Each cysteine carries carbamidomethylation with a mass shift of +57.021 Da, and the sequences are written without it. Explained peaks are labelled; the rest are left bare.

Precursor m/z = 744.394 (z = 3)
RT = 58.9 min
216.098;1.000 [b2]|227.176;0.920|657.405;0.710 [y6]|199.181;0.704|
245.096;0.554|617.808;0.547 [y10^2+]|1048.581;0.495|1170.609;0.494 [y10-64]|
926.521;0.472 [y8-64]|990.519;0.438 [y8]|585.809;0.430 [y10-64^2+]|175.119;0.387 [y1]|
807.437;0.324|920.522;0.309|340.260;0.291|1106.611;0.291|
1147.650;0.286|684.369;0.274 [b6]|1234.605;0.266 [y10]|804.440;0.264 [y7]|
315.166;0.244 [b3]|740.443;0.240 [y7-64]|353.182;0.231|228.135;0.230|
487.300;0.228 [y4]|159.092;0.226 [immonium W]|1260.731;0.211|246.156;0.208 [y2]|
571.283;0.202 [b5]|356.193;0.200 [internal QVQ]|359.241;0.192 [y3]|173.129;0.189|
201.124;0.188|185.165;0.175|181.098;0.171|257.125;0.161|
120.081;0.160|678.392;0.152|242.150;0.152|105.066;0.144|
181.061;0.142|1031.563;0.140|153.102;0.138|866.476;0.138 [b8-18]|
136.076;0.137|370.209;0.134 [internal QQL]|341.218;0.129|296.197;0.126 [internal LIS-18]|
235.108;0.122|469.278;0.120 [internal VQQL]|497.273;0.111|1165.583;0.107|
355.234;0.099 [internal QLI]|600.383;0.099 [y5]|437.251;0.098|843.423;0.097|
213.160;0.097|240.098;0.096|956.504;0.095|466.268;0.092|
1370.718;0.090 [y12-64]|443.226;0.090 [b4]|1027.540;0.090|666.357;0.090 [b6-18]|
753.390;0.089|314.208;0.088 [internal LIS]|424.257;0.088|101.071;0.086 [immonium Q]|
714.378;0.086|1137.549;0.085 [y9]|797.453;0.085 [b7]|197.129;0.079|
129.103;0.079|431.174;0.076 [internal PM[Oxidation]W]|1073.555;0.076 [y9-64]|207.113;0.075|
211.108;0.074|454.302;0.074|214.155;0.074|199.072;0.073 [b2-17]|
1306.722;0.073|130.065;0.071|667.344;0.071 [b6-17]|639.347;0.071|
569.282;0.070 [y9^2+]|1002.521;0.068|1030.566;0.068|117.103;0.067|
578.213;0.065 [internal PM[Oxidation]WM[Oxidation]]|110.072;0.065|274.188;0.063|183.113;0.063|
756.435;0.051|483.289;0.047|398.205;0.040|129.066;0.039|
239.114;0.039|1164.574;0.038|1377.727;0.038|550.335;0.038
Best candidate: SQVQQLISLPM[Oxidation]WM[Oxidation]GLQLAR
Probability: 0.99
Calculated mass: 2230.1602 Da; Bonds covered: 16 of 18; Source protein: RNA helicase aquarius (AQR, O60306); Protein positions: 164-182; Taxon: Homo sapiens; Residues the ladder does not order: S1-Q2, S8-L9

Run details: Recorded for this sample: material: SDS-PAGE gel band of immunoprecipitate; treatment: immunoprecipitation with monoclonal antibody; extract: antibody pull-down, in-gel digest. Protease: trypsin. How were the ions fragmented? By HCD.